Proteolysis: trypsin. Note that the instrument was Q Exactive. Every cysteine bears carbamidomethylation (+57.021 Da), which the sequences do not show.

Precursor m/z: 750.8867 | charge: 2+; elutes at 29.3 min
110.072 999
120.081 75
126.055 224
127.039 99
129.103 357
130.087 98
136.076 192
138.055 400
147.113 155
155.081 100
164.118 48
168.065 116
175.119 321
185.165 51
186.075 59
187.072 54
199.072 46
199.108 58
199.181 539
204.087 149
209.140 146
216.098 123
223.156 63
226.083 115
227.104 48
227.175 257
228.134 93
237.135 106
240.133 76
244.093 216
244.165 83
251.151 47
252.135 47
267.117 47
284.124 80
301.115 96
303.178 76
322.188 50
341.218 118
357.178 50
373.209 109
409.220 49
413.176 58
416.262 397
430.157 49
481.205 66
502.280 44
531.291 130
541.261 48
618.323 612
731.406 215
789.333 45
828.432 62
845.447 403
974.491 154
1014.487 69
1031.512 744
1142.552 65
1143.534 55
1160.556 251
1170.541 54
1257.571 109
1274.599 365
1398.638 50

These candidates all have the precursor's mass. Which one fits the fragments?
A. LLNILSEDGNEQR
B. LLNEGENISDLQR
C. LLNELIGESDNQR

Option B: LLNEGENISDLQR. Matches among the b and y ions: 6 for A, 13 for B and 7 for C.

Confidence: 0.99
Peak labels:
ion	m/z
y1 +R	175.119
y2 +Q	303.178
y3 +L	416.262
y4 +D	531.291
y5 +S	618.323
y6 +I	731.406
y7 +N	845.447
y8 +E	974.491
y9 +G	1031.512
y10 +E	1160.556
y11 +N	1274.599
b2 +LL	227.175
b3 +N	341.218
y9-NH3	1014.487
y10-H2O	1142.552
y10-NH3	1143.534
y11-NH3	1257.571
a2	199.181
int. EG	187.072
int. NE-CO	216.098
int. NE-H2O	226.083
int. LN	228.134
int. NE	244.093
int. NEG	301.115
int. LNE	357.178
int. NEGE	430.157